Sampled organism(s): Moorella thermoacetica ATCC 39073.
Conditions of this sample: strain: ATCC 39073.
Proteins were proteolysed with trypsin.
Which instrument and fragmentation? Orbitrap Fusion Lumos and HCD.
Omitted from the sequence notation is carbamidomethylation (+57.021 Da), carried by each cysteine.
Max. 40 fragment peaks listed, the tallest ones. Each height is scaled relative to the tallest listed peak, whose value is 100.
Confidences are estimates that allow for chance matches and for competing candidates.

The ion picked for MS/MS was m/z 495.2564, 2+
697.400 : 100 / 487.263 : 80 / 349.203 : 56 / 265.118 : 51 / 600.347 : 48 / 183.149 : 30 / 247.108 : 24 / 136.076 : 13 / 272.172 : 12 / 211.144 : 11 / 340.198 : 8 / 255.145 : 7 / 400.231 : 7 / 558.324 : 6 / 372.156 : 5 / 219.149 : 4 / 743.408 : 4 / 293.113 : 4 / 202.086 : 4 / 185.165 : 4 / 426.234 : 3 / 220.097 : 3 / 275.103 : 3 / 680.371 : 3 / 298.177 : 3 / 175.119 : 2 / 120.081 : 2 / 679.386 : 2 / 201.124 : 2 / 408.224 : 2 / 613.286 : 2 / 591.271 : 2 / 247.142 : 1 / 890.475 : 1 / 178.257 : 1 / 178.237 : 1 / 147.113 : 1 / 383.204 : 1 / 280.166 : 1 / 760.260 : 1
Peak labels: y1 +R = 175.12 | y2 +P = 272.17 | y3 +Q = 400.23 | y4 +S = 487.26 | y5 +L = 600.35 | y6 +P = 697.40 | y6(2+) = 349.20 | b2 +EY = 293.11 | y2-NH3 = 255.15 | y3-NH3 = 383.20 | y6-H2O = 679.39 | y6-NH3 = 680.37 | y6-H2O(2+) = 340.20 | b2-H2O = 275.10 | b3-H2O = 372.16 | a2 = 265.12 | internal PL-CO = 183.15 | internal LS = 201.12 | internal PL = 211.14 | internal PLS-H2O = 280.17 | internal PLS = 298.18 | internal PLSQ = 426.23 | immonium Y = 136.08
Proposed sequence: EYPLSQPR, 0.99
PTMs: none; Precursor mass error: +0.5 ppm; Matched intensity: 88%; Backbone bonds with an ion: 6 of 7; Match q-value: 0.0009; From protein: Xylulose kinase (xylB, Q2RGW8); Organism: Moorella thermoacetica; Order not fixed by the main ion series: E1-Y2